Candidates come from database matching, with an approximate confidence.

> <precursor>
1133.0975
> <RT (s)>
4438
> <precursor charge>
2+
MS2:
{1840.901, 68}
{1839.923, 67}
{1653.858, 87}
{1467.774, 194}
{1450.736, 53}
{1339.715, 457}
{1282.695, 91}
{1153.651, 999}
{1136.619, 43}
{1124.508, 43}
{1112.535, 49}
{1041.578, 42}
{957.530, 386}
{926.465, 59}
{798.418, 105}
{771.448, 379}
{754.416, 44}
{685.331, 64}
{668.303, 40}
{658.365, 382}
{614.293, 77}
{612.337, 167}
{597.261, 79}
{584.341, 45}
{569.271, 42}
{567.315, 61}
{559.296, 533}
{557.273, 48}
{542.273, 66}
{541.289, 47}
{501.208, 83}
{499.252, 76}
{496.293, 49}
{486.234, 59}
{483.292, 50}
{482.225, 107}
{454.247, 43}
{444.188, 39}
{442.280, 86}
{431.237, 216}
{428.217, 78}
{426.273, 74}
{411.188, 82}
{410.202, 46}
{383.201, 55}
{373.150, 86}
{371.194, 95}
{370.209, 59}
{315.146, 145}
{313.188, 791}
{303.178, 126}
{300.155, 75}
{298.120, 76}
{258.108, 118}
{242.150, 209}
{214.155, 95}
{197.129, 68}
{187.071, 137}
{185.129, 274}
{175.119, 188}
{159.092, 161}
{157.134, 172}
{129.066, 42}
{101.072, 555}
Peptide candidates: {"ALQIGEWQGEPVWLVQQQR": "almost certain"}
PTMs: none
Intensity explained: 84%
Bonds covered: 16 of 18
Precursor neutral mass: 2264.180 Da
Peak labels:
mz,ion
101.072,imm Q
157.134,a2
159.092,imm W
175.119,y1
185.129,b2
187.071,internal GE
197.129,internal PV
214.155,internal LQ-CO
242.150,internal LQ
300.155,internal IGE
303.178,y2
313.188,b3
315.146,internal WQ
373.150,internal GEW
426.273,b4
428.217,internal QIGE
431.237,y3
444.188,internal EWQ
483.292,b5
486.234,internal IGEW
496.293,internal PVWL
501.208,internal GEWQ
541.289,y4-H2O
542.273,y4-NH3
559.296,y4
584.341,a6
612.337,b6
658.365,y5
754.416,y6-NH3
771.448,y6
798.418,b7
957.530,y7
1112.535,b10
1136.619,y9-NH3
1153.651,y9
1282.695,y10
1339.715,y11
1450.736,y12-NH3
1467.774,y12
1653.858,y13
1839.923,y15

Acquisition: The protease here was trypsin. Precursors were fragmented using HCD; instrument: Q Exactive HF.